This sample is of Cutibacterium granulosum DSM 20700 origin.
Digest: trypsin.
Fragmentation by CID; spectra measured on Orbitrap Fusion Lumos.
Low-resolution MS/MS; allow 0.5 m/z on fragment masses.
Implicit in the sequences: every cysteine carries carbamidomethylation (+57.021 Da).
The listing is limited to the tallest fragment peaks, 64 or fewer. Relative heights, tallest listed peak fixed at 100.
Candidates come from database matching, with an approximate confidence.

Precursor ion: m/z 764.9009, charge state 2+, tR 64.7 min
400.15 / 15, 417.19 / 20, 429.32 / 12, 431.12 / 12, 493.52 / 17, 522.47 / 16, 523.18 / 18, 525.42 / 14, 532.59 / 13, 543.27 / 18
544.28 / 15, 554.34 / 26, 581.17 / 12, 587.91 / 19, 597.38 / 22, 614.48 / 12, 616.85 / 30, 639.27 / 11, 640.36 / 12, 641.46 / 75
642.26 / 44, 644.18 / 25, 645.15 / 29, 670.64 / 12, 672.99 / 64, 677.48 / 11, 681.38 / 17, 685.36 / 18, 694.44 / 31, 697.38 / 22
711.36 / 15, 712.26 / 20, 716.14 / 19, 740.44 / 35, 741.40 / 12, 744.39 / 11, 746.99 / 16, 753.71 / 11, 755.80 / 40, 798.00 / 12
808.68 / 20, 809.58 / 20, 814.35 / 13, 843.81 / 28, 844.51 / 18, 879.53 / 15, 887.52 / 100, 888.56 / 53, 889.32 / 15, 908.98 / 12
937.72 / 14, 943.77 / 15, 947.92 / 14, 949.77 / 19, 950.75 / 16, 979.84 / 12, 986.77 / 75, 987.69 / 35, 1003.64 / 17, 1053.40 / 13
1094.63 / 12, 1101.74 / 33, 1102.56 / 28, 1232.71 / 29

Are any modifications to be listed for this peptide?
No, there is none to report.

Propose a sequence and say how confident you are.
ALGWDVFVSHLER, probability 99%

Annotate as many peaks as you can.
y_3+ 417.19
y_4+ 554.34
y_5+ 641.46
y_6+ 740.44
y_7+ 887.52
y_8+ 986.77
y_9+ 1101.74
y_11++ 672.99
b_5+ 543.27
b_5-H2O+ 525.42
b_10-H2O+ 1094.63
prec-H2O++ 755.80
y_6+ isotope 741.40
y_8+ isotope 987.69
y_9+ isotope 1102.56

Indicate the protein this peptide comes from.
RNA helicase (L860_03415, A0A9X5LU99), residues 369 to 381.

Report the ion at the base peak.
The identity of the m/z 887.52 peak is y_7+: the last 7 residues (FVSHLER), charge 1+.

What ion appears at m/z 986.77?
m/z 986.77 is due to y_8+, that is, the last 8 residues (VFVSHLER), charge 1+.

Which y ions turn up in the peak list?
y3, y4, y5, y6, y7, y8, y9 and y11.